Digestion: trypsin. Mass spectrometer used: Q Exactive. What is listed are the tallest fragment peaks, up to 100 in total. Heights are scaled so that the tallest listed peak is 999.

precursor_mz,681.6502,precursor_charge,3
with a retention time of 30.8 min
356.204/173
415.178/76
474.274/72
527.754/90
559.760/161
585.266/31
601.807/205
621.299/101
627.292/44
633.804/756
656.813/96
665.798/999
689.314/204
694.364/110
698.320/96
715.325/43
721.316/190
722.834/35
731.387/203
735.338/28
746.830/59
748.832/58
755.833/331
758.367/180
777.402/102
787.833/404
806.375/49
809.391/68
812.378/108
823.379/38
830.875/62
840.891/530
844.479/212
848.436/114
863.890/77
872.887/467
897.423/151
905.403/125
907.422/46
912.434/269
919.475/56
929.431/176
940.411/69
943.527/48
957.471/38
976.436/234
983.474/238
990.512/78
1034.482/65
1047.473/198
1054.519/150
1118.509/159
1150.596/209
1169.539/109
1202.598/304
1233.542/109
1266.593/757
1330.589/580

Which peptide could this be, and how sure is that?
NALGIDEPDAAAM[+15.9949]HM[+15.9949]EIGR
Confidence: high

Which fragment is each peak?
474.274 = y4 | 559.760 = y10++ | 621.299 = y5 | 633.804 = y12-CH4SO++ | 665.798 = y12++ | 694.364 = y6-CH4SO | 721.316 = y13-H2O++ | 755.833 = y14-CH4SO++ | 758.367 = y6 | 787.833 = y14++ | 840.891 = y16-CH4SO++ | 863.890 = y16-H2O++ | 872.887 = y16++ | 897.423 = y17-CH4SO++ | 905.403 = y7 | 907.422 = b9-H2O | 912.434 = y8-CH4SO | 929.431 = y17++ | 976.436 = y8 | 983.474 = y9-CH4SO | 1047.473 = y9 | 1118.509 = y10 | 1169.539 = y11-CH4SO | 1233.542 = y11 | 1266.593 = y12-CH4SO | 1330.589 = y12

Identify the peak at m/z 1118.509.
Peak m/z 1118.509 -> y10: the last 10 residues (AAAMHMEIGR), charge 1+.

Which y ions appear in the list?
y4, y5, y6, y7, y8, y9, y10, y11, y12, y14, y16 and y17.